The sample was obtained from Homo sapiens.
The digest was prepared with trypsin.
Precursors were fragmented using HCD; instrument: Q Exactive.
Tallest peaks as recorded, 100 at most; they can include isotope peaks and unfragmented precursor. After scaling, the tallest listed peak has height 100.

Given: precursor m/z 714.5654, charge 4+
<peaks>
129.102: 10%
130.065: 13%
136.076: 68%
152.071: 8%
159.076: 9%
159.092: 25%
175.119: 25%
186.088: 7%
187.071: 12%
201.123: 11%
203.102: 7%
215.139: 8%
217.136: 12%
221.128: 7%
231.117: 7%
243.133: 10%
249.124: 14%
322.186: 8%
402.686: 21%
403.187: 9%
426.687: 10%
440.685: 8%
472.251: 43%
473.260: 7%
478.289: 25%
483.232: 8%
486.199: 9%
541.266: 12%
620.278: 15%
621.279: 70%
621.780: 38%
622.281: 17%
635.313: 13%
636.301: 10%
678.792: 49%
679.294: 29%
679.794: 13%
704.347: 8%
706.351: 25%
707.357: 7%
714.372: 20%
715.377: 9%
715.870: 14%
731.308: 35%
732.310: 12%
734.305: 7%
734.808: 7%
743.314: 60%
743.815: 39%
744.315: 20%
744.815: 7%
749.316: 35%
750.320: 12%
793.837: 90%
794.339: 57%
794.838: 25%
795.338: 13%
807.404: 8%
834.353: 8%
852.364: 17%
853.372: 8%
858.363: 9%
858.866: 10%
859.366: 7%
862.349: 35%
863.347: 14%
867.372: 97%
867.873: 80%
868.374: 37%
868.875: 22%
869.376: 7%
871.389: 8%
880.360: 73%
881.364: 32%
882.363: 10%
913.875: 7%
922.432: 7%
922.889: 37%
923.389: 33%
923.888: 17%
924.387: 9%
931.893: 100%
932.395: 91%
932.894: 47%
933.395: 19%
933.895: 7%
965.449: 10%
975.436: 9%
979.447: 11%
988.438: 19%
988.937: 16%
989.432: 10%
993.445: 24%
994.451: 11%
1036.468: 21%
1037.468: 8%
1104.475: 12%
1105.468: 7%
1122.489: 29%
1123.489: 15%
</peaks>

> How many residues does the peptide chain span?
22 residues.

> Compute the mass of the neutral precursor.
(m/z − 1.00728) × 4 = 2854.232 Da.

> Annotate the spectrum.
y1 +R: 175.119
y2 +F: 322.186
y3 +R: 478.289
y8++: 541.266
y9++ +C(cam): 621.279
y10++ +D: 678.792
y11++ +E: 743.314
y12++ +T: 793.837
y13++ +F: 867.372
y14++ +E: 931.893
y15++ +I: 988.438
b6: 749.316
b7 +M: 880.360
b7++: 440.685
b8 +I: 993.445
b9 +E: 1122.489
y5-NH3: 704.347
y11-H2O++: 734.305
y13-H2O++: 858.363
y13-NH3++: 858.866
y14-H2O++: 922.889
b6-H2O: 731.308
b7-H2O: 862.349
b8-H2O: 975.436
b9-H2O: 1104.475
a7: 852.364
a8: 965.449
GQ internal: 186.088
IE-CO internal: 215.139
FT-CO internal: 221.128
IE internal: 243.133
FT internal: 249.124
imm. Y: 136.076
y9++ M+1: 621.780
y9++ M+2: 622.281
y10++ M+1: 679.294
y10++ M+2: 679.794
b6-H2O M+1: 732.310
y11-H2O++ M+1: 734.808
y11++ M+1: 743.815
y11++ M+2: 744.315
y11++ M+3: 744.815
b6 M+1: 750.320
y12++ M+1: 794.339
y12++ M+2: 794.838
y12++ M+3: 795.338
a7 M+1: 853.372
y13-NH3++ M+1: 859.366
b7-H2O M+1: 863.347
y13++ M+1: 867.873
y13++ M+2: 868.374
y13++ M+3: 868.875
b7 M+1: 881.364
b7 M+2: 882.363
y14-H2O++ M+1: 923.389
y14-H2O++ M+2: 923.888
y14-H2O++ M+3: 924.387
y14++ M+1: 932.395
y14++ M+2: 932.894
y14++ M+3: 933.395
y15++ M+1: 988.937
y15++ M+2: 989.432
b8 M+1: 994.451
b9 M+1: 1123.489

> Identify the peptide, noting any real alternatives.
EDYRGQMIEFTEDC(cam)SC(cam)LQDRFR
Estimated confidence: secure, 99%